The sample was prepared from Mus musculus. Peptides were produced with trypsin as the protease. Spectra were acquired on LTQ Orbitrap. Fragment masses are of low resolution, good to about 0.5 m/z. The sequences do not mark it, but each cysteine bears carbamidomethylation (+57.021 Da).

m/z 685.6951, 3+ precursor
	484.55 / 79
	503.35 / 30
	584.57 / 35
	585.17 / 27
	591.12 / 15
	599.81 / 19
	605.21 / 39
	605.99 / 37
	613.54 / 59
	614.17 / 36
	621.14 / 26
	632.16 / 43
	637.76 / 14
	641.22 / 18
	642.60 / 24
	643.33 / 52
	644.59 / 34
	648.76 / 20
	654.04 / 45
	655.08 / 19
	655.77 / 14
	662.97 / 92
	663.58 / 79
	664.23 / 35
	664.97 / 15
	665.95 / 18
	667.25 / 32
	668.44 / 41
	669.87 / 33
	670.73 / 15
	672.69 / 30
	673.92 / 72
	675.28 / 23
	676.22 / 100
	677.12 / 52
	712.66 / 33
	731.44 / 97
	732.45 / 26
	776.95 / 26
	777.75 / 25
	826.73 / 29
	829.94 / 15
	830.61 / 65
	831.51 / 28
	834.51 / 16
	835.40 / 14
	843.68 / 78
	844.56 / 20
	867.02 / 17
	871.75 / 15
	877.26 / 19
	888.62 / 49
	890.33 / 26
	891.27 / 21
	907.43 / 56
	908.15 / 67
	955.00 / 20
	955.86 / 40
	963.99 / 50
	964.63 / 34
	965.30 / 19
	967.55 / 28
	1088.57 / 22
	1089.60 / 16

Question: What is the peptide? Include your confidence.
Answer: KIKGCWDSIHVVEVQEK
Reliability: 0.99
Next best: nothing close

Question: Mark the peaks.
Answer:
ion	m/z
y4	503.35
y5	632.16
y6	731.44
y7	830.61
y8	967.55
y8++	484.55
y10++	584.57
y14++	843.68
y15++	907.43
y16++	963.99
y16+++	643.33
b7	888.62
b9	1088.57
b10++	613.54
b11++	662.97
b12++	712.66
b13++	776.95
b14++	826.73
b16++ or y16-H2O++	955.00
y6 isotope	732.45
y7 isotope	831.51
b9 isotope	1089.60

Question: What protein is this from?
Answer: F-actin-capping protein subunit beta (Capzb, P47757), residues 143 to 159.

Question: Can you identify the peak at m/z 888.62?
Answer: m/z 888.62 represents b7, namely the first 7 residues (KIKGCWD), charge 1+.

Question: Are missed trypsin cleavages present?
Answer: The chain stayed uncut after K1 and K3, which makes 2.

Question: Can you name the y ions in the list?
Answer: y4, y5, y6, y7, y8, y10, y14, y15 and y16.